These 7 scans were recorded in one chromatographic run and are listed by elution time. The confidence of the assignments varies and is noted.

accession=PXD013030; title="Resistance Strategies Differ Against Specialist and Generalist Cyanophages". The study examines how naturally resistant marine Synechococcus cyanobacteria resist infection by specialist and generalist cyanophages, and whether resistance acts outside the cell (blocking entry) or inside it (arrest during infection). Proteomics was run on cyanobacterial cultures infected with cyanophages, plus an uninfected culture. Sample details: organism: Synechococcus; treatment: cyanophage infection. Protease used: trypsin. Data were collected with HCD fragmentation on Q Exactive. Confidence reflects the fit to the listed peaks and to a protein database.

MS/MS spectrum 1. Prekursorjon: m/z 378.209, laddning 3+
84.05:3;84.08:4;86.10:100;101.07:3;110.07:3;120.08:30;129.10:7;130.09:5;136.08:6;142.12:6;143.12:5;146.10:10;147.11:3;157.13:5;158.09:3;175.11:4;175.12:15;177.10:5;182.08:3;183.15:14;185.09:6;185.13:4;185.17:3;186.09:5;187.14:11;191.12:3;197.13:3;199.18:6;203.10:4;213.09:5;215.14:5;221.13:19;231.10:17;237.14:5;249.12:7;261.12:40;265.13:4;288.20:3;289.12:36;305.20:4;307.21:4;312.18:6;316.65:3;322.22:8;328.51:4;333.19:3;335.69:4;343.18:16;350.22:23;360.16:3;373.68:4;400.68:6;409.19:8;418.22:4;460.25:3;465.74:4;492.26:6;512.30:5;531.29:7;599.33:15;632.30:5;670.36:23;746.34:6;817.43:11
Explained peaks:
| m/z | ion |
|---|---|
| 86.10 | immonium L/I |
| 110.07 | immonium H |
| 120.08 | immonium F |
| 158.09 | y1-NH3 |
| 175.12 | y1 |
| 187.14 | a2 |
| 197.13 | b2-H2O |
| 215.14 | b2 |
| 312.18 | y2 |
| 335.69 | y6²⁺ |
| 512.30 | y4 |
| 599.33 | y5 |
| 670.36 | y6 |
| 817.43 | y7 |
Top candidate: ITTFASSIHR
ID confidence: high
Molecular formula: C50H81N15O15
Monoisotopic mass: 1131.6037 Da
Explained intensity: 39%
Peptide ends: one end was not made by the enzyme

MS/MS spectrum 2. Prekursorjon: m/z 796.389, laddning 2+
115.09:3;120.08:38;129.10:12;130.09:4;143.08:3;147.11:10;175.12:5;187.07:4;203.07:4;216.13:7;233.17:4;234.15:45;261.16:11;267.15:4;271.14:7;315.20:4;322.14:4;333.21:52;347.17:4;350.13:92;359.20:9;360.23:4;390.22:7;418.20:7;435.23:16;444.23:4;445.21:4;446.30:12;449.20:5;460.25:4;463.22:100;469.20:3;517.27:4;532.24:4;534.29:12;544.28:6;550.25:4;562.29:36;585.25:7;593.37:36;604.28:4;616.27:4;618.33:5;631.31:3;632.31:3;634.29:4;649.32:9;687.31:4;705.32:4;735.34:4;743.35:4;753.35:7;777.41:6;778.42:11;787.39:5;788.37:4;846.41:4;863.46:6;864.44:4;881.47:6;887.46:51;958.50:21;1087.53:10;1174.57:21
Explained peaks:
| m/z | ion |
|---|---|
| 115.09 | a2 |
| 120.08 | immonium F |
| 143.08 | b2 |
| 175.12 | y1 |
| 271.14 | b4 |
| 347.17 | internal AAGF |
| 359.20 | y3 |
| 418.20 | b5 |
| 435.23 | y9-H2O²⁺ |
| 444.23 | y9²⁺ |
| 460.25 | y4 |
| 544.28 | y11²⁺ |
| 616.27 | b7-H2O |
| 618.33 | y6 |
| 634.29 | b7 |
| 687.31 | b8-H2O |
| 705.32 | b8 |
| 787.39 | precursor-H2O²⁺ |
| 887.46 | y9 |
| 958.50 | y10 |
| 1087.53 | y11 |
| 1174.57 | y12 |
Top candidate: AAAGFSEAPTASATPSR
ID confidence: high
Molecular formula: C67H106N20O25
Monoisotopic mass: 1590.7638 Da
Explained intensity: 29%
Peptide ends: one end was not made by the enzyme

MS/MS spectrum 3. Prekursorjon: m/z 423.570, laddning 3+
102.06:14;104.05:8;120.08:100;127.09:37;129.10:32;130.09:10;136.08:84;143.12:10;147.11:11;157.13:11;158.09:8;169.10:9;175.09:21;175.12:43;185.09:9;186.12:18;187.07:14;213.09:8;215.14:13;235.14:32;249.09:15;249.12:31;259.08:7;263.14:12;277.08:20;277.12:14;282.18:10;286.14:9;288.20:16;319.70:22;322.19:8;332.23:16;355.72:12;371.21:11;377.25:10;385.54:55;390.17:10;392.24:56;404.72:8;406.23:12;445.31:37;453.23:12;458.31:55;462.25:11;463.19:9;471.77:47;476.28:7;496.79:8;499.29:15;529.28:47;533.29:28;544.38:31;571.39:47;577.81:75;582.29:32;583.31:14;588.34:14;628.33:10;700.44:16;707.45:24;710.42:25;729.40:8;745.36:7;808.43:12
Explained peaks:
| m/z | ion |
|---|---|
| 102.06 | immonium E |
| 120.08 | immonium F |
| 129.10 | y1-H2O |
| 130.09 | y1-NH3 |
| 136.08 | immonium Y |
| 147.11 | y1 |
| 249.12 | a2 |
| 277.12 | b2 |
| 286.14 | internal GEV |
| 332.23 | y2 |
| 445.31 | y3 |
| 463.19 | b4 |
| 496.79 | y8²⁺ |
| 544.38 | y4 |
| 707.45 | y5 |
Top candidate: FEGEVYVLK(cam)K
ID confidence: medium

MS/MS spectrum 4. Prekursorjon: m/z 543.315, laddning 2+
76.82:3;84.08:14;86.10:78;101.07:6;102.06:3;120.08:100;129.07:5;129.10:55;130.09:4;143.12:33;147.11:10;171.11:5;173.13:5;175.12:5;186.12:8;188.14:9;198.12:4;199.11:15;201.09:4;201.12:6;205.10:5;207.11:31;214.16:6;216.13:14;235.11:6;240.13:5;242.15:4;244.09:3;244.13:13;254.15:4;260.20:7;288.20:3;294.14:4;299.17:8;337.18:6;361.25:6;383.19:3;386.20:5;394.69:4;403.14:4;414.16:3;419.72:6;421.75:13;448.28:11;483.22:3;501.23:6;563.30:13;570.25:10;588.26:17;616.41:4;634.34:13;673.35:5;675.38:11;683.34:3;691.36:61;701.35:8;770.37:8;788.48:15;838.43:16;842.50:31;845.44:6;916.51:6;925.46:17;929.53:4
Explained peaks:
| m/z | ion |
|---|---|
| 84.08 | immonium K-NH3 |
| 86.10 | immonium L/I |
| 102.06 | immonium E |
| 129.10 | a1 |
| 130.09 | y1-NH3 |
| 147.11 | y1 |
| 216.13 | a2 |
| 244.13 | b2 |
| 260.20 | y2 |
| 361.25 | y3 |
| 383.19 | internal PEGV |
| 421.75 | y8²⁺ |
| 616.41 | y6 |
| 842.50 | y8 |
| 929.53 | y9 |
Top candidate: (cam)-VSPEGVVTLK
ID confidence: medium

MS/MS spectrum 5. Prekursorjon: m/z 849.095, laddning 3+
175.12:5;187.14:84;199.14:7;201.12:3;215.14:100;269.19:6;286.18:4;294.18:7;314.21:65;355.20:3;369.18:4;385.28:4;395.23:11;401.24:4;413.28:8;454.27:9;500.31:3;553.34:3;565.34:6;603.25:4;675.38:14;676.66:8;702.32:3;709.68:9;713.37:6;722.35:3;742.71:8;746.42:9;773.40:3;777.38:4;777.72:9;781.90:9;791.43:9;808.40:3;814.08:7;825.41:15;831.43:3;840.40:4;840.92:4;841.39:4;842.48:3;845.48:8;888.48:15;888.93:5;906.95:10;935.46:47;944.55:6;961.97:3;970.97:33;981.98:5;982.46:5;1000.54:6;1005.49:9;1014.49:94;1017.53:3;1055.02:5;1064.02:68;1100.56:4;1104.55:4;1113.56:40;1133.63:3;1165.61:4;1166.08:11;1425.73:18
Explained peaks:
| m/z | ion |
|---|---|
| 175.12 | y1 |
| 187.14 | a2 |
| 215.14 | b2 |
| 286.18 | internal VSV |
| 294.18 | b3-H2O |
| 355.20 | internal VAPS |
| 369.18 | internal PDGV |
| 675.38 | y6 |
| 746.42 | y7 |
| 777.72 | y22³⁺ |
| 845.48 | y8 |
| 888.93 | y16²⁺ |
| 944.55 | y9 |
| 981.98 | y18²⁺ |
| 1166.08 | y22²⁺ |
Top candidate: TLPDGVSVSQDN(deam)NC(cam)IVVAPSTSKR
ID confidence: low
Other candidates: TLPDGVSVSQDNN(deam)C(cam)IVVAPSTSKR, very low; TLPDGVSVSQ(deam)DNNC(cam)IVVAPSTSKR, very low
The doubt is over which residue is modified.

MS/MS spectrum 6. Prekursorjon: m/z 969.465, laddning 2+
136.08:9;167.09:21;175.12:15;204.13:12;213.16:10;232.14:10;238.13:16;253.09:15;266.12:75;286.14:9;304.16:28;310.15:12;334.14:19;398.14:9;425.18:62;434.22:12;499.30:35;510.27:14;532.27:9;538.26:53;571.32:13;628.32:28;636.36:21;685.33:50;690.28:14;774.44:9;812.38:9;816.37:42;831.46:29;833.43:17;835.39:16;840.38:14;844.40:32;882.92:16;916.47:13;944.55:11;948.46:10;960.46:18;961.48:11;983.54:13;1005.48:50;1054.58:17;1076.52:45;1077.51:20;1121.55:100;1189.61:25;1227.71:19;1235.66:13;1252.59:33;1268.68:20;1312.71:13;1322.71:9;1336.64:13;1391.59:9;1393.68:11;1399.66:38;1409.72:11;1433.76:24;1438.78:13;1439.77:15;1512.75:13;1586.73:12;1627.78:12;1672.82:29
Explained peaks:
| m/z | ion |
|---|---|
| 204.13 | y2 |
| 310.15 | b3 |
| 425.18 | b4 |
| 434.22 | y4 |
| 510.27 | a5 |
| 538.26 | b5 |
| 685.33 | b6 |
| 816.37 | b7 |
| 840.38 | y8 |
| 882.92 | y16²⁺ |
| 1121.55 | y11 |
| 1252.59 | y12 |
| 1399.66 | y13 |
| 1512.75 | y14 |
| 1586.73 | b15-H2O |
| 1627.78 | y15 |
Top candidate: ATHDIFMPALSSTMTEGK picked at isotope +1
ID confidence: high
Molecular formula: C83H133N21O28S2
Monoisotopic mass: 1935.9070 Da
Explained intensity: 35%

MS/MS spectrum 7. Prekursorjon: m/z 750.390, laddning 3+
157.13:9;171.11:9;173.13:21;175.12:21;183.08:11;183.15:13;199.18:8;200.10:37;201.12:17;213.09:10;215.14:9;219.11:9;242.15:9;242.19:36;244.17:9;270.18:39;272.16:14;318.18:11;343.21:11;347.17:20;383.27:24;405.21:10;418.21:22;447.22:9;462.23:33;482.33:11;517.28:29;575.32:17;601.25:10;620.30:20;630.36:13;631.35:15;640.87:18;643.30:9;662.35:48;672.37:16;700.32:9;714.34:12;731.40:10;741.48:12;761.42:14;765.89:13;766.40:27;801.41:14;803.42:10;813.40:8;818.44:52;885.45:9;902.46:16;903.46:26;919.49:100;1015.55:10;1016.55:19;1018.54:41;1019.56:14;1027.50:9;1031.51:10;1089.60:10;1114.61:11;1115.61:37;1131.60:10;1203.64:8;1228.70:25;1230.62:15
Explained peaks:
| m/z | ion |
|---|---|
| 171.11 | internal AV |
| 173.13 | internal VT-CO |
| 183.08 | b2-NH3 |
| 200.10 | b2 |
| 201.12 | internal VT |
| 215.14 | internal LT |
| 219.11 | internal FA |
| 272.16 | internal AVT |
| 318.18 | internal FAV |
| 347.17 | b3 |
| 405.21 | y4 |
| 418.21 | b4 |
| 462.23 | y5 |
| 517.28 | b5 |
| 575.32 | y6 |
| 630.36 | b6 |
| 662.35 | y7 |
| 731.40 | b7 |
| 761.42 | y8 |
| 801.41 | y9-NH3 |
| 818.44 | y9 |
| 885.45 | b9-H2O |
| 902.46 | y10-NH3 |
| 903.46 | b9 |
| 919.49 | y10 |
| 1089.60 | y12 |
| 1203.64 | y13 |
| 1230.62 | b13 |
Top candidate: AQFAVLTN(deam)GAANAVTGVSLGGSNK picked at isotope +1
ID confidence: fairly high
Molecular formula: C96H158N28O34
Monoisotopic mass: 2247.1495 Da
Explained intensity: 51%